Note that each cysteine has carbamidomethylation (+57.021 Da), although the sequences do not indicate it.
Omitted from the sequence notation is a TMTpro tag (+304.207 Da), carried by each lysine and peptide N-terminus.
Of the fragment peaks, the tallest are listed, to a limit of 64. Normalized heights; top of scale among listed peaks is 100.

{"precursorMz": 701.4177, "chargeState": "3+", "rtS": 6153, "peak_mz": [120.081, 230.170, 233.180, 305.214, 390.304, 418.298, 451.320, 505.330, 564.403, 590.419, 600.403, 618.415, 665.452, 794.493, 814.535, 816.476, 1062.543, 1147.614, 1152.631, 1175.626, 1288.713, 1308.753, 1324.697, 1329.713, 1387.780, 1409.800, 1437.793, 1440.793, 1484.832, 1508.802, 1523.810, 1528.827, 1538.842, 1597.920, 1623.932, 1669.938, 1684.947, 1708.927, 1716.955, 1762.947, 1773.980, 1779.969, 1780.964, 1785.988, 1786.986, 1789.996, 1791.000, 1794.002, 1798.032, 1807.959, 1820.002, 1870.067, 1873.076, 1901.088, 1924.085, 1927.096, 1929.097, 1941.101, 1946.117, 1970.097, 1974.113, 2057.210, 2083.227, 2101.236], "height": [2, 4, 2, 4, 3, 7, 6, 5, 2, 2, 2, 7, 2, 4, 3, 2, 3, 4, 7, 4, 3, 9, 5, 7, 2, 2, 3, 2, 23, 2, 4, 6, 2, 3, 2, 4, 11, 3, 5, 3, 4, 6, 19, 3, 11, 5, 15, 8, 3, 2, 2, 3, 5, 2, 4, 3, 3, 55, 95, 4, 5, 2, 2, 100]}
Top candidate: ISLPVILMDETLK + a sodium ion in place of a proton (+21.982 Da) (site open) (0.90)
Fragment annotation:
whole tag	305.214
a1	390.304
b1	418.298
y1	451.320
b2	505.330
y2	564.403
a3	590.419
b3-H2O	600.403
b3	618.415
y3	665.452
b5	814.535
y4	816.476
y6	1062.543
y7	1175.626
y8	1288.713
y9	1387.780
a10	1409.800
b10	1437.793
y10	1484.832
b11	1538.842
y11	1597.920
y12	1684.947

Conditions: Organism of origin: Rattus norvegicus. Sample conditions: material: hippocampus; time: young adult (8 weeks old at start); tmt mix: ethanol gavage and water gavage rats; fraction: 16. The peptides come from proteins digested with trypsin. Which instrument? Q Exactive HF.